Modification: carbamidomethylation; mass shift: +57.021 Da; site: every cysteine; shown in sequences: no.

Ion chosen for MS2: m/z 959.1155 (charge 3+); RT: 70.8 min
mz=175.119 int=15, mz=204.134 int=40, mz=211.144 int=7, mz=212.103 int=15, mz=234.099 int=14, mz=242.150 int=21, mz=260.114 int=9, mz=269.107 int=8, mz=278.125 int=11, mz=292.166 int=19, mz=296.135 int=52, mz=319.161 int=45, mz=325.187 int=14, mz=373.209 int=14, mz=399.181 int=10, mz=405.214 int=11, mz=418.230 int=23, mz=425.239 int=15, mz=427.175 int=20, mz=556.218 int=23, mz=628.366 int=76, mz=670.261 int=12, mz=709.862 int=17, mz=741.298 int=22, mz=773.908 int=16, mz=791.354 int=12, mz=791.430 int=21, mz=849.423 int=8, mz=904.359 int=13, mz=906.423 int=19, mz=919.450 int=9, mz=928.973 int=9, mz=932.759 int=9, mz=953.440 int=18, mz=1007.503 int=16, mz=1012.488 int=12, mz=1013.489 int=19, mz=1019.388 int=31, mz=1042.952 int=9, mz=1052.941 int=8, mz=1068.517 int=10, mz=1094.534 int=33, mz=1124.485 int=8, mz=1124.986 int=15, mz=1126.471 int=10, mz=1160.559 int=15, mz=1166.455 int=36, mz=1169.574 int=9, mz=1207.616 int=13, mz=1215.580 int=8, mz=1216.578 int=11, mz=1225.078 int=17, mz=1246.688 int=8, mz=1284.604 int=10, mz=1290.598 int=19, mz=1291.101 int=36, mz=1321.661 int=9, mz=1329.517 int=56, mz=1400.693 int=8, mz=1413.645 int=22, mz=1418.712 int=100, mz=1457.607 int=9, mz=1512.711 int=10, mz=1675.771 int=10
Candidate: GTHMENAYDFYKPNLSSEYPLVDGK (0.99)
PTMs: none | Calculated mass: 2874.3171 Da | Intensity explained: 78% | Bond coverage: 20 of 24 | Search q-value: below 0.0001 | Measured neutral mass: 2874.325 Da | Order taken from the database: G1-T2, S17-E18, P20-L21, G24-K25
Assigned peaks: 204.134 is y2 | 319.161 is y3 | 418.230 is y4 | 628.366 is y6 | 791.430 is y7 | 1007.503 is y9 | 1094.534 is y10 | 1207.616 is y11 | 1321.661 is y12 | 1418.712 is y13 | 709.862 is y13++ | 773.908 is y14++ | 928.973 is y16++ | 1160.559 is y20++ | 1225.078 is y21++ | 1290.598 is y22++ | 906.423 is y23+++ | 296.135 is b3 | 427.175 is b4 | 556.218 is b5 | 670.261 is b6 | 741.298 is b7 | 904.359 is b8 | 1019.388 is b9 | 1166.455 is b10 | 1329.517 is b11 | 1457.607 is b12 | 1042.952 is b18++ | 1124.485 is b19++ | 1400.693 is y13-H2O | 278.125 is b3-H2O | 399.181 is a4 | 953.440 is precursor-NH3+++ | 211.144 is int. PL | 212.103 is int. PN | 269.107 is int. HM | 292.166 is int. YK | 325.187 is int. PNL | 425.239 is int. PLVD | 1124.986 is b19++ isotope | 1291.101 is y22++ isotope

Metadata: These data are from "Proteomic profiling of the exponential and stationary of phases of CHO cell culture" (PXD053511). Biological source: Cricetulus griseus. Sample details: strain: CHO-K1GS (non-antibody producing); material: cell pellet; medium: CD FortiCHO with 4 mM L-glutamine; treatment: cycloheximide before harvest; dose: 100 µg/ml for 5 min; time: 96 h (exponential phase). Digestion enzyme: trypsin. Spectra from Orbitrap Eclipse, fragmentation method HCD.